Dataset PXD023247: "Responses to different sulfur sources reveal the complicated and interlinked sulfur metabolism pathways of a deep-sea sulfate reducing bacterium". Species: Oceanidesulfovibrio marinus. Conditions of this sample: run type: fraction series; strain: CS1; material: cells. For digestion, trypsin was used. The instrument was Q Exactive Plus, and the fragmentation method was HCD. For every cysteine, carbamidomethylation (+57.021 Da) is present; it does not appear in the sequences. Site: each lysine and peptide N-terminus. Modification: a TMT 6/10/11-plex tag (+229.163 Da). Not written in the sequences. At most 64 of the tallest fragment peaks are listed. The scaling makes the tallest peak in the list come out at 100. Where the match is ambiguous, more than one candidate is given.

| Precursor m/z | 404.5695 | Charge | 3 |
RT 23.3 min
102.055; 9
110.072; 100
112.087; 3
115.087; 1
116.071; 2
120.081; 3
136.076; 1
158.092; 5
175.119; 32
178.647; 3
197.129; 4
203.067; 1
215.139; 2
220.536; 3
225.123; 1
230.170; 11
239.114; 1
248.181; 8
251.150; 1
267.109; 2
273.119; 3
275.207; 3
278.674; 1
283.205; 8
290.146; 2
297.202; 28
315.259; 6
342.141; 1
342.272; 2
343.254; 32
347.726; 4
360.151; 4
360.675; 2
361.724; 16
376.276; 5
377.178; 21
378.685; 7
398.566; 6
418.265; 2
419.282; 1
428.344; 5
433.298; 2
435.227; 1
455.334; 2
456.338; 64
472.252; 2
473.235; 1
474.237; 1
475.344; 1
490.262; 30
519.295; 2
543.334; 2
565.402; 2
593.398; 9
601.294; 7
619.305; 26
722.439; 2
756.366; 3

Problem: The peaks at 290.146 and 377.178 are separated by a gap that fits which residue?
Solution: The spacing comes out at 87.032. That corresponds to serine (S), residue mass 87.032.

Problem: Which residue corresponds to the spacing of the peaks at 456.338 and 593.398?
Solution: The separation is 137.060, consistent with histidine (H) at residue mass 137.059.

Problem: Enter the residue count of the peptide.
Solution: 8 residues in total.

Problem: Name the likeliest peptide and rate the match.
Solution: IIHELSDR
Probability: 0.99

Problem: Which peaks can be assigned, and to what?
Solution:
ion	m/z
y(1)	175.119
y(2)	290.146
y(3)	377.178
y(4)	490.262
y(5)	619.305
y(6)	756.366
y(6)^2	378.685
y(7)^2	435.227
b(1)	343.254
b(2)	456.338
b(3)	593.398
b(3)^2	297.202
b(4)	722.439
b(4)^2	361.724
b(5)^2	418.265
b(7)^2	519.295
y(1)-NH3	158.092
y(2)-NH3	273.119
y(3)-NH3	360.151
y(4)-H2O	472.252
y(4)-NH3	473.235
y(5)-H2O	601.294
a(1)	315.259
a(2)	428.344
a(3)	565.402
precursor-H2O^3	398.566
int(SD)	203.067
int(HE-CO)	239.114
int(IH)	251.150
int(HE)	267.109
imm. E	102.055
imm. H	110.072
imm. R-NH3	112.087
cleaved tag	230.170

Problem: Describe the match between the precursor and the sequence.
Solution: The theoretical m/z is 404.5697, which gives an error of -0.5 ppm.

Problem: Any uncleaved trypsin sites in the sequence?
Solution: No, none.

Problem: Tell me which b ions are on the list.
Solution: b1, b2, b3, b4, b5 and b7.